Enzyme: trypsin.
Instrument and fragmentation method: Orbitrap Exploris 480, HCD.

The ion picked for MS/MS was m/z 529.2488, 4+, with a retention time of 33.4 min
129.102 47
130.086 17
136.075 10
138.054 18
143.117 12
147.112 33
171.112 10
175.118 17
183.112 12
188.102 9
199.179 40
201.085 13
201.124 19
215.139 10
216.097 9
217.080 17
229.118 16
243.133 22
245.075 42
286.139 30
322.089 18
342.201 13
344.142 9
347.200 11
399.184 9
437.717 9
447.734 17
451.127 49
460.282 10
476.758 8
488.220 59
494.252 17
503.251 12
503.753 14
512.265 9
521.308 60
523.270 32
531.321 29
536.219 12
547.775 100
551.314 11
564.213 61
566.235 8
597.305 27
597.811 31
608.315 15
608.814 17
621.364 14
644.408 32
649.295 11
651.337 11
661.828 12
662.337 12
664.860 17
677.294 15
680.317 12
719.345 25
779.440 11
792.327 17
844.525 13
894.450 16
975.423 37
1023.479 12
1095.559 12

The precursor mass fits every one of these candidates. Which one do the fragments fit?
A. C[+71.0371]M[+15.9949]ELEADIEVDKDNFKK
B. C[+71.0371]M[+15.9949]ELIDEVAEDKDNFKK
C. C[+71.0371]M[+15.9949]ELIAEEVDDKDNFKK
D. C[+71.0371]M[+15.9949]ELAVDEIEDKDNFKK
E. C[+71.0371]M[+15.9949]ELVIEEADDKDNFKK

B (C[+71.0371]M[+15.9949]ELIDEVAEDKDNFKK). Counting the matched b and y ions gives 8 for A, 15 for B, 10 for C, 9 for D and 8 for E.

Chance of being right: 0.90
Ion assignments:
y1-H2O: 129.10
y1-NH3: 130.09
y1: 147.11
b2: 322.09
int LID: 342.20
int DEV: 344.14
y7++: 447.73
b3: 451.13
y8-H2O++: 503.25
y8-NH3++: 503.75
y8++: 512.27
a4: 536.22
y9++: 547.78
b4: 564.21
y10++: 597.31
y10++ M+1: 597.81
y5: 651.34
y11++: 661.83
b5: 677.29
y12++: 719.35
y6: 779.44
b6: 792.33
y7: 894.45
b16-H2O++: 975.42